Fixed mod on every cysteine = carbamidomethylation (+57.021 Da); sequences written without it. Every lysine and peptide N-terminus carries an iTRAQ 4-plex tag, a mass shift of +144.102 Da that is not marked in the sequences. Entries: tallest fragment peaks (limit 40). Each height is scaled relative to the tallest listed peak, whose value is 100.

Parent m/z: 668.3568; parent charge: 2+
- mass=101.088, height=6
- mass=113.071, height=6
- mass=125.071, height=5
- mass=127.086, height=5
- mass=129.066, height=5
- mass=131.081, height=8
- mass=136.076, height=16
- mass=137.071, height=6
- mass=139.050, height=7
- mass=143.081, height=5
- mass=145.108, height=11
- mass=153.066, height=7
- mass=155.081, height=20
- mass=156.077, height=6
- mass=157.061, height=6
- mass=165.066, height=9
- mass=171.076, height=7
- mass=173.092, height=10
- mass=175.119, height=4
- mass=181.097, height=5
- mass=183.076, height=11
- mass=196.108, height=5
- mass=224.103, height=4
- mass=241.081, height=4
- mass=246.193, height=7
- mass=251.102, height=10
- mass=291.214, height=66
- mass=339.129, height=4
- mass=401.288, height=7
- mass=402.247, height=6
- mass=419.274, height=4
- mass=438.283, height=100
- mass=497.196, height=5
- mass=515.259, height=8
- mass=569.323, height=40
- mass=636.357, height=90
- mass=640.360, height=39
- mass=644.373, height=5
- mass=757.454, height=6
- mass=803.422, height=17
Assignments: 145.108 [tag ion], 175.119 [y(1)], 401.288 [y(3)], 515.259 [b(4)-CH4SO], 636.357 [parent-CH4SO(2+)], 644.373 [y(5)], 757.454 [y(6)]
Best hit: M[Oxidation]SAEINEIIR, probability 90%
PTMs: oxidation on M1
Formula: C53[13C]3H98N15[15N]O19S
Calculated monoisotopic mass: 1334.6986 Da
Bonds covered: 4 of 9
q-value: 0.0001
Taxon: Homo sapiens
Order not fixed by the main ion series: M1-E4, N6-E7

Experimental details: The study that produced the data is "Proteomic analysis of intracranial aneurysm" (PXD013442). The sample was sourced from Homo sapiens. Recorded for this sample: material: brain vessel tissue; groups in itraq mix: control and three intracranial aneurysm subgroups (pooled). Proteolytic enzyme: trypsin. The fragmentation method was HCD, and the measurements were made on LTQ Orbitrap.